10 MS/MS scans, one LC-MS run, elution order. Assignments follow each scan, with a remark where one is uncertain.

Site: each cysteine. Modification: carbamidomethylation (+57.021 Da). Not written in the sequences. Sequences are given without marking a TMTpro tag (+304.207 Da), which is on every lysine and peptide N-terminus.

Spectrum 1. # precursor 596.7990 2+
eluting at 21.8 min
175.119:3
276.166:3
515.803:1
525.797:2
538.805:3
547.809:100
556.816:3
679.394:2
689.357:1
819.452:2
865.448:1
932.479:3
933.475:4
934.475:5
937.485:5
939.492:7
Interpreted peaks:
547.809 parent-H3PO4++
276.166 y2
175.119 y1
819.452 b6-H3PO4
679.394 b4
689.357 y7-H3PO4
Likeliest peptide: TTTAAS(+79.97)TR (prob. 0.90)
Elemental formula: C39[13C]7H83N12[15N]2O20P; Protein: IQ domain-containing protein E (IQCE, Q6IPM2); Residues: 628-635; Protein's organism: Homo sapiens; Measured neutral mass: 1191.583 Da; Residues the ladder does not order: T1-A4, A5-S6

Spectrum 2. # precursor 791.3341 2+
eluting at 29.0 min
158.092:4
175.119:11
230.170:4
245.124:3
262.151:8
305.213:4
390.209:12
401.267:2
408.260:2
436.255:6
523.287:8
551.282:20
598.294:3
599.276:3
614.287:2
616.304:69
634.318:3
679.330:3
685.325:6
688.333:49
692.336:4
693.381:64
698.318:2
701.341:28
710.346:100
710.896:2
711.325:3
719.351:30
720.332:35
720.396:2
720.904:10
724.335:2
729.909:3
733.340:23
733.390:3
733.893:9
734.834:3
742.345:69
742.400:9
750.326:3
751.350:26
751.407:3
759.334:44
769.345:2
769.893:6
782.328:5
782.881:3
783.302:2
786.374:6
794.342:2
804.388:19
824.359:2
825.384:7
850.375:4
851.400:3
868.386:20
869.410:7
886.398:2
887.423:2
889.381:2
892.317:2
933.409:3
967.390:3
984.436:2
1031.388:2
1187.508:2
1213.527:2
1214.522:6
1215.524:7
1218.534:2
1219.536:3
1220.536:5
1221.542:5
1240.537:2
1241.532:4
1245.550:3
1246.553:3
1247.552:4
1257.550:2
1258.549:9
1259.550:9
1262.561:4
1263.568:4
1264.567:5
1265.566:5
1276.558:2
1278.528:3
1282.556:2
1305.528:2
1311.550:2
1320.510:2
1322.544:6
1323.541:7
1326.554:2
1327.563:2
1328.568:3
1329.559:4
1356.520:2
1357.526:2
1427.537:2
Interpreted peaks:
616.304 y5
742.345 parent-H3PO4++
759.334 parent-CH4SO++
868.386 b5-H3PO4
551.282 b2
390.209 y3
175.119 y1
523.287 a2
262.151 y2
786.374 y7-H3PO4
685.325 y6-H3PO4
436.255 b1
782.328 parent-H2O++
158.092 y1-NH3
305.213 cleaved tag
598.294 y5-H2O
599.276 y5-NH3
634.318 b3-CH4SO
245.124 y2-NH3
933.409 y8-H3PO4
967.390 y8-CH4SO
783.302 y6
408.260 a1
698.318 b3
1031.388 y8
1320.510 b8
Likeliest peptide: MDM(+15.99)TS(+79.97)PEQSR (prob. 0.99)
Elemental formula: C53[13C]7H102N15[15N]2O26PS2; Protein: Chromosome alignment-maintaining phosphoprotein 1 (CHAMP1, Q96JM3); Residues: 671-680; Protein's organism: Homo sapiens; Measured neutral mass: 1580.654 Da; Residues the ladder does not order: P6-E7

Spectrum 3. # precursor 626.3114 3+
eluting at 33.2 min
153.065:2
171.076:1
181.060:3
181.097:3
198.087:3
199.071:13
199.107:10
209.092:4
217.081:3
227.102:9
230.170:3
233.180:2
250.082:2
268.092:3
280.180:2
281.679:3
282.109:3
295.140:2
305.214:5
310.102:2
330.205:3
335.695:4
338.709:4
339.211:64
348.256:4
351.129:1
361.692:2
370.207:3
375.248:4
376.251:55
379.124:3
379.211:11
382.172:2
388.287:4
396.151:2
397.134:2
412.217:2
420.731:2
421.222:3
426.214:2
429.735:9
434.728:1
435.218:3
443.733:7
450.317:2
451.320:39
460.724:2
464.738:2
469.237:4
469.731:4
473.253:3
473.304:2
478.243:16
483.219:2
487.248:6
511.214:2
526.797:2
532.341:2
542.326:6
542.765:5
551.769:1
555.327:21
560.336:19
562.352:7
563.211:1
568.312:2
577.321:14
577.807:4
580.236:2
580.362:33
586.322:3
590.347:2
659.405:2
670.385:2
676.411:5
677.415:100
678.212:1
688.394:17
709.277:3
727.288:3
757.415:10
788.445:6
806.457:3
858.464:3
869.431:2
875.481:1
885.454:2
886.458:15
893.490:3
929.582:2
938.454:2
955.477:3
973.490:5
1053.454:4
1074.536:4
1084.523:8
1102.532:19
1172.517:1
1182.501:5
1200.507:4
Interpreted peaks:
677.415 y3
339.211 y3++
376.251 b1
451.320 y1
580.362 y2
1102.532 b8-H3PO4
560.336 b3
688.394 b4
886.458 b6-H3PO4
199.071 ES-H2O internal
199.107 EP-CO internal
757.415 b5-H3PO4
227.102 EP internal
562.352 y2-H2O
542.326 b3-H2O
788.445 y4-H2O
1182.501 b8-H2O
973.490 b7-H3PO4
305.214 cleaved tag
1200.507 b8
348.256 a1
1053.454 b7-H2O
209.092 EP-H2O internal
330.205 y3-H2O++
806.457 y4
893.490 y5
217.081 ES internal
281.679 y2-H2O++
670.385 b4-H2O
473.304 b2
532.341 a3
659.405 y3-H2O
1172.517 a8
875.481 y5-H2O
Likeliest peptide: APSQS(+79.97)ESEPEK (prob. 0.99)
Elemental formula: C64[13C]14H128N15[15N]4O31P; Protein: Multiple PDZ domain protein (MPDZ, O75970); Residues: 1281-1291; Protein's organism: Homo sapiens; Measured neutral mass: 1875.912 Da; Residues the ladder does not order: S5-E6

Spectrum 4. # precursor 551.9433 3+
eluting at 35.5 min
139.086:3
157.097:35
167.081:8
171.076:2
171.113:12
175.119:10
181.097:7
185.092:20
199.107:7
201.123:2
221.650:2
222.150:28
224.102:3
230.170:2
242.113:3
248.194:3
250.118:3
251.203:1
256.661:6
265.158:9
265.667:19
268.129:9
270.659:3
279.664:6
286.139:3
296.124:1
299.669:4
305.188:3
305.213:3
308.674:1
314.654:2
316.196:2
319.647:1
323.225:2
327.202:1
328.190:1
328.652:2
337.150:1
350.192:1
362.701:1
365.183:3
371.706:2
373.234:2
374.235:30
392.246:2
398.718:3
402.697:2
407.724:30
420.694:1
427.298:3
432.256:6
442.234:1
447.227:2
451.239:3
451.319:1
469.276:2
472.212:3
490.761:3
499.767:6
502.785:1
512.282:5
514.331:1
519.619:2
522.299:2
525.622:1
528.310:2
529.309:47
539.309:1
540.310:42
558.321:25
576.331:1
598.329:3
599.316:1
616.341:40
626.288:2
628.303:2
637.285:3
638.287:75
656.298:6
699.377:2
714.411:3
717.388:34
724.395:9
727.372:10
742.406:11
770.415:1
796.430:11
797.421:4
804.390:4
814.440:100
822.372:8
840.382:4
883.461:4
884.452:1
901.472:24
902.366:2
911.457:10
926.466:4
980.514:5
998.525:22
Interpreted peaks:
814.440 y8
638.287 b3-H2O
529.309 y5
616.341 y6
157.097 PS-CO internal
717.388 y7
407.724 y8++
558.321 b3-H3PO4
901.472 y9
998.525 y10
185.092 PS internal
171.113 PT-CO internal
742.406 b5-H3PO4
796.430 y8-H2O
175.119 y1
268.129 SPT-H2O internal
265.158 y5++
822.372 b5-H2O
167.081 PS-H2O internal
199.107 PT internal
181.097 PT-H2O internal
432.256 y4
499.767 y10++
656.298 b3
512.282 y5-NH3
980.514 y10-H2O
299.669 y6-H2O++
840.382 b5
797.421 y8-NH3
883.461 y9-H2O
472.212 b1
305.213 cleaved tag
286.139 SPT internal
451.239 y9++
224.102 SPG-H2O internal
242.113 SPG internal
490.761 y10-H2O++
398.718 y8-H2O++
598.329 y6-H2O
201.123 SL internal
699.377 y7-H2O
628.303 a3
599.316 y6-NH3
442.234 y9-H2O++
884.452 y9-NH3
308.674 y6++
350.192 y7-H2O++
Likeliest peptide: S(+79.97)PSPSPTSPGSLR (prob. 0.98)
Elemental formula: C61[13C]7H114N17[15N]2O26P; Protein: Serine/threonine-protein kinase DCLK1 (DCLK1, O15075); Residues: 330-342; Protein's organism: Homo sapiens; Measured neutral mass: 1652.808 Da; Residues the ladder does not order: P2-S3, G10-L12

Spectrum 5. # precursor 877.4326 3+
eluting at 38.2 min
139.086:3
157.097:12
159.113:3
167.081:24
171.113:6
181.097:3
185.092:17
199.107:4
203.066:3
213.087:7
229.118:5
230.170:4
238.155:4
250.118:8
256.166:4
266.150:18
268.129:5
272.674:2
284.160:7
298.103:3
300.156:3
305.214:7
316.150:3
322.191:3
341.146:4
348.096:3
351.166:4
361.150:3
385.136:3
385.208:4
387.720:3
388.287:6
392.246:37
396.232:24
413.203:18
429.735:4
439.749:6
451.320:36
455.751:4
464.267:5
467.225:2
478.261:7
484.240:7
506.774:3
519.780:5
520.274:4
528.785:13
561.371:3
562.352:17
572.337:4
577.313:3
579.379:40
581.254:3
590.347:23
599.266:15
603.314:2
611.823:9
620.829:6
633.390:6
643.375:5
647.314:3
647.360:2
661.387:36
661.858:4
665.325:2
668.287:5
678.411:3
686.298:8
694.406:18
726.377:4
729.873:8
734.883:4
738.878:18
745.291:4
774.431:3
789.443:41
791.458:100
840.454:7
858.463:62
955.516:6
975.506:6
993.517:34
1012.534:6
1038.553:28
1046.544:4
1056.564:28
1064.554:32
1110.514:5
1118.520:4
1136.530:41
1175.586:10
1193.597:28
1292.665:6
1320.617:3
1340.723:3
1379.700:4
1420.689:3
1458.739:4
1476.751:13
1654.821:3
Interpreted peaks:
791.458 y4
858.463 b6-H3PO4
1136.530 b8-H2O
789.443 b5
579.379 y2
392.246 b1
661.387 b4
451.320 y1
993.517 y6
1064.554 y7
1193.597 y8
1056.564 b8-H3PO4
396.232 y4++
167.081 PS-H2O internal
590.347 b3
738.878 y11++
413.203 PSVE internal
694.406 y3
266.150 PSV-H2O internal
185.092 PS internal
562.352 a3
599.266 PSVEAD internal
1476.751 y11
157.097 PS-CO internal
1175.586 y8-H2O
729.873 y11-H2O++
284.160 PSV internal
213.087 PD internal
484.240 PSVEA internal
305.214 cleaved tag
633.390 a4
1292.665 y9
171.113 PT-CO internal
975.506 y6-H2O
439.749 y5++
955.516 b7-H3PO4
229.118 VE internal
643.375 b4-H2O
1458.739 y11-H2O
572.337 b3-H2O
341.146 PDQ internal
385.208 TPSV internal
1046.544 y7-H2O
199.107 PT internal
1379.700 y10
181.097 PT-H2O internal
561.371 y2-H2O
1654.821 b14-H3PO4
387.720 y4-NH3++
774.431 y4-NH3
203.066 DS internal
1320.617 b10-H2O
300.156 VEA internal
316.150 SVE internal
Likeliest peptide: SPTAQS(+79.97)PTPSVEADSPDQK (prob. 0.99)
Elemental formula: C96[13C]14H179N24[15N]4O43P; Protein: GRAM domain-containing protein 2B (GRAMD2B, Q96HH9); Residues: 44-62; Protein's organism: Homo sapiens; Measured neutral mass: 2629.276 Da; Residues the ladder does not order: P2-T3, S6-T8

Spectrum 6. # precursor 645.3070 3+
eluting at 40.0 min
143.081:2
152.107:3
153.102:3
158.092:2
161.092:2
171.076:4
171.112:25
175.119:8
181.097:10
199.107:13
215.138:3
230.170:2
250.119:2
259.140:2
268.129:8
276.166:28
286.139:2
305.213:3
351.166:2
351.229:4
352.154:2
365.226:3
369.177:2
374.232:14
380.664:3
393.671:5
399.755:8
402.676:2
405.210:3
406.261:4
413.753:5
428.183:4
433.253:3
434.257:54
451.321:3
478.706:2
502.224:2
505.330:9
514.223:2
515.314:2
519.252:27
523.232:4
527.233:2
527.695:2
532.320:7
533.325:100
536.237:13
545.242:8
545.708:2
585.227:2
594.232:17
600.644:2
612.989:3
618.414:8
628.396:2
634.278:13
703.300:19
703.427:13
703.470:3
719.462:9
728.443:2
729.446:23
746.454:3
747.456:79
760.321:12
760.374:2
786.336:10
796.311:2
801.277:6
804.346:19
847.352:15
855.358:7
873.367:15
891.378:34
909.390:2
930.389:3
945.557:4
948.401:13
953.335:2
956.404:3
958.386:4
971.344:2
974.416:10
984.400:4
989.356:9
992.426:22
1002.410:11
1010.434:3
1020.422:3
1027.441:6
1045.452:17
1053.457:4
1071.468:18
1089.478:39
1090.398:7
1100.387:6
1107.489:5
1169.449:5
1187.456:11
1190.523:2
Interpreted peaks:
533.325 b2
747.456 b4
434.257 b1
1089.478 y10-H3PO4
891.378 y8-H3PO4
276.166 y2
519.252 y4
171.112 TP-CO internal
729.446 b4-H2O
992.426 y9-H3PO4
804.346 y7-H3PO4
703.300 y6-H3PO4
594.232 y10++
634.278 y5
199.107 TP internal
1187.456 y10
181.097 TP-H2O internal
719.462 a4
989.356 y8
505.330 a2
175.119 y1
618.414 a3
545.242 y10-H3PO4++
268.129 PTS-H2O internal
1090.398 y9
801.277 y6
1169.449 y10-H2O
406.261 a1
945.557 b6
215.138 LT internal
305.213 cleaved tag
405.210 y3
585.227 y10-H2O++
971.344 y8-H2O
402.676 y7-H3PO4++
502.224 y4-NH3
628.396 b3-H2O
1190.523 y11-H3PO4
352.154 y6-H3PO4++
259.140 y2-NH3
515.314 b2-H2O
286.139 PTS internal
545.708 y9++
158.092 y1-NH3
Likeliest peptide: EVLTPTSTS(+79.97)DNETR (prob. 0.99)
Elemental formula: C70[13C]7H130N19[15N]2O34P; Protein: Ubiquitin carboxyl-terminal hydrolase 34 (USP34, Q70CQ2); Residues: 3378-3391; Protein's organism: Homo sapiens; Measured neutral mass: 1932.899 Da; Residues the ladder does not order: L3-T4, S7-T8

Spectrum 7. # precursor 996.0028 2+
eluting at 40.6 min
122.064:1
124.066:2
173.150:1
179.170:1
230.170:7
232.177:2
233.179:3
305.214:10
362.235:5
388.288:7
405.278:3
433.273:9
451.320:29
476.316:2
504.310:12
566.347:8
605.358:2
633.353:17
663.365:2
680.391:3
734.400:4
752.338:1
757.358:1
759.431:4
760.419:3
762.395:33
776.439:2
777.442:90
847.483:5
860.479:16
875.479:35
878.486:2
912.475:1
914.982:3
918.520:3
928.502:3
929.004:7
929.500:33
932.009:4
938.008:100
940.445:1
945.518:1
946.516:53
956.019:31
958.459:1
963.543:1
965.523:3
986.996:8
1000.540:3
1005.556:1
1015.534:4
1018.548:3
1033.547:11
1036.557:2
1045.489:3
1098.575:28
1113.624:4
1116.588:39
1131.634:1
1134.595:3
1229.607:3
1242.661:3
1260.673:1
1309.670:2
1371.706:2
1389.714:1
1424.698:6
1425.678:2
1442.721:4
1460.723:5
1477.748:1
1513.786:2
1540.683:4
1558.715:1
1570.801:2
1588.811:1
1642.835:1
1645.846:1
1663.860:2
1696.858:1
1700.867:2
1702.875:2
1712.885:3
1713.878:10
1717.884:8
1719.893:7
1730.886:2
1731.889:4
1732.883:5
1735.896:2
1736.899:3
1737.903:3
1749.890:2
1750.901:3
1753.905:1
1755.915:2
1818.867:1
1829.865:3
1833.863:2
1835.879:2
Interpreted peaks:
777.442 y4
946.516 b7
1116.588 b9-H3PO4
875.479 b6
762.395 b5
451.320 y1
633.353 b4
860.479 y5-H3PO4
504.310 b3
1033.547 b8
305.214 cleaved tag
433.273 b2
986.996 parent-H2O++
566.347 y2
362.235 b1
847.483 a6
1540.683 b12
759.431 y4-H2O
1015.534 b8-H2O
734.400 a5
405.278 a2
1018.548 y7-H3PO4
680.391 y3
928.502 b7-H2O
760.419 y4-NH3
918.520 a7
1045.489 y6
1229.607 y8
605.358 a4
476.316 a3
663.365 y3-NH3
1131.634 y8-H3PO4
940.445 y5-H2O
1260.673 y9-H3PO4
1389.714 y10-H3PO4
1005.556 a8
958.459 y5
Likeliest peptide: GAAEELAST(+79.97)PNDK (prob. 0.99)
Elemental formula: C69[13C]14H138N17[15N]4O32P; Protein: Protein FAM117A (FAM117A, Q9C073); Residues: 291-303; Protein's organism: Homo sapiens; Measured neutral mass: 1989.991 Da; Residues the ladder does not order: none

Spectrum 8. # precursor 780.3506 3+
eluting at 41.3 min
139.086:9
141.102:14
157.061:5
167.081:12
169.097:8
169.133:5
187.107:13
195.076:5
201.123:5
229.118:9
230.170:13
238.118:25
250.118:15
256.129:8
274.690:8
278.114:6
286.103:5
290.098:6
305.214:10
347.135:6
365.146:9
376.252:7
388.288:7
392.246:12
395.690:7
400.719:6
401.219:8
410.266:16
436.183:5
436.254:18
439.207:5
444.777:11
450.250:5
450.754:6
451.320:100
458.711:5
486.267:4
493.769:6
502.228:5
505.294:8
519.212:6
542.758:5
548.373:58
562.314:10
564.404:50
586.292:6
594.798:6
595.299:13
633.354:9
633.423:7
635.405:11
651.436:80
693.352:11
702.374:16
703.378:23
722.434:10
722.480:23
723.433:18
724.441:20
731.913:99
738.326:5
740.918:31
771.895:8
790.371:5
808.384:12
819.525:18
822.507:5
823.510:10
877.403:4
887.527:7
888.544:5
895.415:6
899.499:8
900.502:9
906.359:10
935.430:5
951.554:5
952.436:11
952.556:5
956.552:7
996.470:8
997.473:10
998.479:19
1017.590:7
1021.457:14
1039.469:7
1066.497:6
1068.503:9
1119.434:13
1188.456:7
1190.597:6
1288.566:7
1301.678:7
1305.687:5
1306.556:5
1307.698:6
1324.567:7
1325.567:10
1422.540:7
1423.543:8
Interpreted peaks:
451.320 y1
651.436 y3
564.404 y2
238.118 PAS-H2O internal
722.480 y4
819.525 y5
410.266 y5++
1119.434 b8-H2O
808.384 b5-H3PO4
392.246 b1
693.352 b4-H3PO4
444.777 y6-H3PO4++
952.436 b7-H3PO4
305.214 cleaved tag
562.314 b3-H3PO4
906.359 b5
256.129 PAS internal
1423.543 b11-H3PO4 M+1
1017.590 y7-H3PO4
1039.469 b8-H3PO4
633.423 y3-H2O
1422.540 b11-H3PO4
493.769 y6++
895.415 b6-H3PO4
888.544 y6-H3PO4
Likeliest peptide: STS(+79.97)MDSGSSES(+79.97)PASLK (prob. 0.65) or ST(+79.97)SMDSGSSES(+79.97)PASLK (prob. 0.30)
These differ only in where the modification sits.
Protein: Intersectin-1 (ITSN1, Q15811); Residues: 976-991; Protein's organism: Homo sapiens; Measured neutral mass: 2338.030 Da

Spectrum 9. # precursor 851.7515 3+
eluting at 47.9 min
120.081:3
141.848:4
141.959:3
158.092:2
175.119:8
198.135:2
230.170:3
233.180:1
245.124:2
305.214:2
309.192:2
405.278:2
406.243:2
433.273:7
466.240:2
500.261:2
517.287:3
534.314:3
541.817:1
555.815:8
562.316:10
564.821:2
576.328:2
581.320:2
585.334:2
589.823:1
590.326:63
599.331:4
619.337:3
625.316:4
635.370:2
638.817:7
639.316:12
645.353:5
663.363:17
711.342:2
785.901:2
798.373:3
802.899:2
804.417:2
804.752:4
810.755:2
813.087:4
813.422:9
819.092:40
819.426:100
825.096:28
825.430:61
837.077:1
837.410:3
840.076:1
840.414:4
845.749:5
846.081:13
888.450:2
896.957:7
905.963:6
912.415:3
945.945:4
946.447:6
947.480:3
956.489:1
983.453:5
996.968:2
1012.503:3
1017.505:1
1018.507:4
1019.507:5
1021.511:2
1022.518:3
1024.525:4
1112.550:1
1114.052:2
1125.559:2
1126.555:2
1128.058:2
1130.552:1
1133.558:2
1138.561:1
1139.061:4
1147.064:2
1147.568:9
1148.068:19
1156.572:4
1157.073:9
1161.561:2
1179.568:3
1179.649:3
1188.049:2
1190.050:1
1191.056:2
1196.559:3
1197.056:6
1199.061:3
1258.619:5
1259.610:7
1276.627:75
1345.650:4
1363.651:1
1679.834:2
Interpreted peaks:
819.426 parent-H3PO4+++ M+1
1276.627 y13
590.326 b8-H3PO4++
819.092 parent-H3PO4+++
663.363 b3
846.081 parent-NH3+++
639.316 b8++
562.316 b2
555.815 b7++
175.119 y1
1259.610 b8-H2O
638.817 y13++
896.957 y18-H3PO4++
433.273 b1
946.447 y18++ M+1
845.749 parent-H2O+++
983.453 y10
645.353 b3-H2O
1258.619 y13-H2O
945.945 y18++
1345.650 y14-H3PO4
120.081 imm(F)
912.415 y9
798.373 y8
947.480 y19-H3PO4++
1179.568 y12
1179.649 b8-H3PO4
534.314 a2
158.092 y1-NH3
635.370 a3
245.124 y2-NH3
466.240 y4
711.342 y7
785.901 b11++
405.278 a1
1161.561 y12-H2O
305.214 cleaved tag
Likeliest peptide: QETPPPRS(+79.97)PPVANSGSTGFSR (prob. 0.98)
Elemental formula: C100[13C]7H171N30[15N]2O38P; Protein: Pleckstrin homology domain-containing family A member 4 (PLEKHA4, Q9H4M7); Residues: 716-736; Protein's organism: Homo sapiens; Measured neutral mass: 2552.233 Da; Residues the ladder does not order: P4-R7, P10-V11, G15-T17, G18-S20

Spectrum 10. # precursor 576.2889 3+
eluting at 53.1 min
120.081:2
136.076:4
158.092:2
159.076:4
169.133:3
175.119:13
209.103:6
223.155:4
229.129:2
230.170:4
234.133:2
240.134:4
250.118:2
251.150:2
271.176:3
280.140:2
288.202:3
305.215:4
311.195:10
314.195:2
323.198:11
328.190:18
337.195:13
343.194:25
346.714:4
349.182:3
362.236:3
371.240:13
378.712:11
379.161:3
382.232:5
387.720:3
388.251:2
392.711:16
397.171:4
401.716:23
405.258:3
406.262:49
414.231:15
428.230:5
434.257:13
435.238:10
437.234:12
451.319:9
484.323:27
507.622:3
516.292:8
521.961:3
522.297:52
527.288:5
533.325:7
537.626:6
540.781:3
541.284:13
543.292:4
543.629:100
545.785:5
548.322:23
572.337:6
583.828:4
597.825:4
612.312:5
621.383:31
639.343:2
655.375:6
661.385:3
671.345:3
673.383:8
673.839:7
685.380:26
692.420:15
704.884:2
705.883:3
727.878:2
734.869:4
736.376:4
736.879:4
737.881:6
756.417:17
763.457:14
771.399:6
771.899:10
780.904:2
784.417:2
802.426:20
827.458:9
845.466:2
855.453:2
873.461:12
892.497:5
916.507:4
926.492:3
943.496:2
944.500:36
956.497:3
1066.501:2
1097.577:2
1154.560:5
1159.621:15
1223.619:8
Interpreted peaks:
543.629 parent-H3PO4+++
406.262 b1
944.500 b7-H3PO4
621.383 y5-CH4SO
484.323 y4-CH4SO
685.380 y5
343.194 y5++
548.322 y4
802.426 b5-H3PO4
756.417 y6
692.420 y6-CH4SO
414.231 y7++
763.457 y7-CH4SO
175.119 y1
541.284 b8-H3PO4++
371.240 y3-CH4SO
873.461 b6-H3PO4
378.712 y6++
435.238 y3
311.195 y5-CH4SO++
827.458 y7
1223.619 y11-H3PO4
673.383 b4-H3PO4
572.337 b3-H3PO4
209.103 AH internal
892.497 y8-CH4SO
612.312 y11-H3PO4++
382.232 y7-CH4SO++
597.825 b9-H3PO4++
223.155 HI-CO internal
305.215 cleaved tag
346.714 y6-CH4SO++
271.176 y2-NH3
288.202 y2
671.345 b10-H3PO4++
956.497 y8
727.878 b11-H3PO4++
280.140 AAH internal
158.092 y1-NH3
251.150 HI internal
Likeliest peptide: TPS(+79.97)TEAAHIM(+15.99)LR (prob. 0.65) or TPST(+79.97)EAAHIM(+15.99)LR (prob. 0.35)
These differ only in where the modification sits.
Protein: Tight junction protein 1 (TJP1, Q07157); Residues: 976-987; Protein's organism: Homo sapiens; Measured neutral mass: 1725.845 Da

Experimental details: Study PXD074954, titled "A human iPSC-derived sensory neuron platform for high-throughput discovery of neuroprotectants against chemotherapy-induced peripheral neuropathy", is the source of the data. Taxon: Homo sapiens. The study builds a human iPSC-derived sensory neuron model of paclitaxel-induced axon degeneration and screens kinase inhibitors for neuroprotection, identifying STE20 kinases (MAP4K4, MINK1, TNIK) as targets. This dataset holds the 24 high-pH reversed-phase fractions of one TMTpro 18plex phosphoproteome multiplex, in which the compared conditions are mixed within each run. Sample conditions: run type: fraction series; extract: Fe-NTA phosphopeptide enrichment; fraction: 9. Proteins were digested with trypsin. These are HCD spectra acquired on Orbitrap Ascend.